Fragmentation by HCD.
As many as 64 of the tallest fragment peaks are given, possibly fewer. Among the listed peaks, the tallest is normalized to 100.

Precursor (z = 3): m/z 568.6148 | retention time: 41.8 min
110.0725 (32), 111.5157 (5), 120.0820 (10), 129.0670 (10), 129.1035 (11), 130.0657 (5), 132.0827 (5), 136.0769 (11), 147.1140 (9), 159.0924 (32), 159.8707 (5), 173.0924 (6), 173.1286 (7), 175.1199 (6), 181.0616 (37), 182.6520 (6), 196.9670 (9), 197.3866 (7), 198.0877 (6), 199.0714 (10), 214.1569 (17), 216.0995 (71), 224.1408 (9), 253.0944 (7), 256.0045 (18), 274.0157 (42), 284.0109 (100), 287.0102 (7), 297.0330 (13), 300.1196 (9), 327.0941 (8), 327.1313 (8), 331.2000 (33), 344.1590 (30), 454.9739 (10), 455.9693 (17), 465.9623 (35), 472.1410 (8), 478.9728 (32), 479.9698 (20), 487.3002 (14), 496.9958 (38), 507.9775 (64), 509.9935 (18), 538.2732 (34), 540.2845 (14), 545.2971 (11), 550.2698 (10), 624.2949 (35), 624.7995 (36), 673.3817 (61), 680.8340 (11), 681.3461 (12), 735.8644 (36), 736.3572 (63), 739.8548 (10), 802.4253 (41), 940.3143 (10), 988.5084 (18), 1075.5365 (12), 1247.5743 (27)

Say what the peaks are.
147.1140 = y1, 331.2000 = y3, 487.3002 = y4, 673.3817 = y5, 802.4253 = y6, 988.5084 = y7, 1075.5365 = y8, 538.2732 = y8²⁺, 1247.5743 = y10, 624.2949 = y10²⁺, 680.8340 = y11²⁺, 216.0995 = b2, 344.1590 = b3, 129.1035 = y1-H2O, 735.8644 = y12-H2O²⁺, 736.3572 = y12-NH3²⁺, 198.0877 = b2-H2O, 199.0714 = b2-NH3, 327.1313 = b3-NH3, 159.0924 = Imm-W, 624.7995 = y10²⁺ M+1

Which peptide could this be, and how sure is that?
SQQIGDSWEWRPSK
Est. probability: 99%